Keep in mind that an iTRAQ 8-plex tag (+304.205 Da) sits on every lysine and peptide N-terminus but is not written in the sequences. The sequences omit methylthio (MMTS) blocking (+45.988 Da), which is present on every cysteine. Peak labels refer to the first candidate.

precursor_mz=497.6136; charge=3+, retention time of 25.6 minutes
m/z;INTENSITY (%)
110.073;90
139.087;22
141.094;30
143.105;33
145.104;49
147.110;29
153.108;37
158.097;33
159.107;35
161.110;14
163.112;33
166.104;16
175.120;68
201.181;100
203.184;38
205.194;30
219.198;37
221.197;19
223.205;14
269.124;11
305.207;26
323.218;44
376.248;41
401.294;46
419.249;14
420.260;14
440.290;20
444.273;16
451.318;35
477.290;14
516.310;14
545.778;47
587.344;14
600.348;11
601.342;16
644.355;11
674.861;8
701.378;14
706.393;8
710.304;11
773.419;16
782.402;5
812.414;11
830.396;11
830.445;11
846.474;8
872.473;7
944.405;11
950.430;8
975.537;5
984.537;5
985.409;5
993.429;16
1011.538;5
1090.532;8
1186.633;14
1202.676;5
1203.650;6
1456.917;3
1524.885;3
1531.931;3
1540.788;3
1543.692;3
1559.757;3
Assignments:
ion	m/z
y(1)	175.120
y(3)	401.294
y(4)	516.310
y(5)	587.344
y(7)	830.445
b(1)	376.248
b(7)	1090.532
b(7)++	545.778
b(8)	1203.650
y(7)-H2O	812.414
b(3)-NH3	644.355
b(4)-NH3	773.419
a(2)	477.290
Likeliest peptide: AERENADIIR
Match confidence: 99%
Other possibilities: none close
Elemental formula: C55[13C]7H107N20[15N]O21; Intensity explained: 23%; Bond coverage: 7 of 9; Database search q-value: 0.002; Precursor neutral mass: 1489.819 Da; Residues the ladder does not order: E2-R3, E4-N5

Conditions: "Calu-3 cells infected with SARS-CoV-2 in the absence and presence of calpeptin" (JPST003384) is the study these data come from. The sample comes from Homo sapiens. The study examines how the proteome of the human lung adenocarcinoma cell line Calu-3 changes on SARS-CoV-2 infection. Infection was done with and without calpeptin, a cysteine protease inhibitor that acts on the viral protease Mpro and on host cathepsin L and calpain. Each sample was fractionated, apparently by cation exchange, and the fractions were analysed by LC-MS/MS. Sample conditions: strain: Calu-3; material: cells. Protein digestion was performed with trypsin. Data were collected on TripleTOF 5600.